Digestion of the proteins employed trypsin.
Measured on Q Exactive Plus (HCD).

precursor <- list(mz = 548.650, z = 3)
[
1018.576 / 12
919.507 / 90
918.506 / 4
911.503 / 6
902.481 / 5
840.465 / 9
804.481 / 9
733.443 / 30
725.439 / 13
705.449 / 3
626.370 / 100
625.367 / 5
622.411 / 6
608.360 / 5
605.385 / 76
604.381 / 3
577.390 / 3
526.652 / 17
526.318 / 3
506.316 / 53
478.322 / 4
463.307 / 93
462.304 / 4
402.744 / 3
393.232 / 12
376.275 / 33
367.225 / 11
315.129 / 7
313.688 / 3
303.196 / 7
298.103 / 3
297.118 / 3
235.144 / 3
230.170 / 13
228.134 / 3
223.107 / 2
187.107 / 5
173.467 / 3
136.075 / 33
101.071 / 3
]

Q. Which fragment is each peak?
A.
mz,ion
101.071,immonium Q
136.075,immonium Y
228.134,int VQ
230.170,intact tag
313.688,y3++
315.129,int QAD
376.275,y1
393.232,b1
463.307,y2
478.322,a2
506.316,b2
577.390,a3
605.385,b3
608.360,y3-H2O
626.370,y3
705.449,a4
725.439,y4
733.443,b4
804.481,b5
840.465,y5
902.481,b6-NH3
911.503,y6
919.507,b6
1018.576,b7

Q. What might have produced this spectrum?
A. [TMT6plex]-YIVQADVYSK[TMT6plex]
Conf.: almost certain, 99%

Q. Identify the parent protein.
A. Phosphatidylglycerol/phosphatidylinositol transfer protein (CTHT_0030370, G0S3R7, Chaetomium thermophilum), residues 135 to 144.